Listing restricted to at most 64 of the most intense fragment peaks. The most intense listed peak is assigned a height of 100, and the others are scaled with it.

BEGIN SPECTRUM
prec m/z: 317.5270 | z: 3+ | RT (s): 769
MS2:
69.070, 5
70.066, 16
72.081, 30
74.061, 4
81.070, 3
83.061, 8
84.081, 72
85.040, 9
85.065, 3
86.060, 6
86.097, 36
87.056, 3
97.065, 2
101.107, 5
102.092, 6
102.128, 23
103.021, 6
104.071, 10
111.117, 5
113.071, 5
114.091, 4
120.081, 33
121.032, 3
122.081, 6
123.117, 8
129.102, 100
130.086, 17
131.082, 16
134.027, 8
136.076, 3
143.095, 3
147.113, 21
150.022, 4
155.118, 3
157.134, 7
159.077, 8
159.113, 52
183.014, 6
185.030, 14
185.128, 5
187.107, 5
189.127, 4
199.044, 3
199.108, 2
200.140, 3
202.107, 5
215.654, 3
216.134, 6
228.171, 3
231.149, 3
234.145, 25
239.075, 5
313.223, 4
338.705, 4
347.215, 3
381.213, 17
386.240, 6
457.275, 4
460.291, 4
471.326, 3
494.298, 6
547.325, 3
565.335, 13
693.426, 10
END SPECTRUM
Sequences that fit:
* ASVKAIFSK (high, 99%)
Precursor error: -0.5 ppm
Bond coverage: 7 of 8
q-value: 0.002
Source protein: Sister chromatid cohesion protein PDS5 homolog B (PDS5B, Q9NTI5)
Location: 520-528
Measured neutral mass: 949.559 Da
Stretches of unproven order: A1-S2
Assignments:
mz,ion
147.113,y1
74.061,y1++
234.145,y2
381.213,y3
494.298,y4
565.335,y5
693.426,y6
347.215,y6++
159.077,b2
386.240,b4
457.275,b5
129.102,y1-H2O
130.086,y1-NH3
216.134,y2-H2O
547.325,y5-H2O
338.705,y6-NH3++
131.082,a2
313.223,int. KAI
460.291,int. KAIF
72.081,Imm-V
84.081,Imm-K-NH3
86.097,Imm-L/I
101.107,Imm-K
120.081,Imm-F

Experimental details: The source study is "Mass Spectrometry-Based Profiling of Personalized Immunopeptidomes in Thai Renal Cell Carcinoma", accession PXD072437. Origin (species): Homo sapiens. Experimental condition: material: kidney tumour tissue; clinical group: renal cell carcinoma; extract: HLA class I immunopeptides (W6/32 immunoprecipitation); fraction: 1. No protease was used to prepare these peptides. Instrument of acquisition: Q Exactive HF.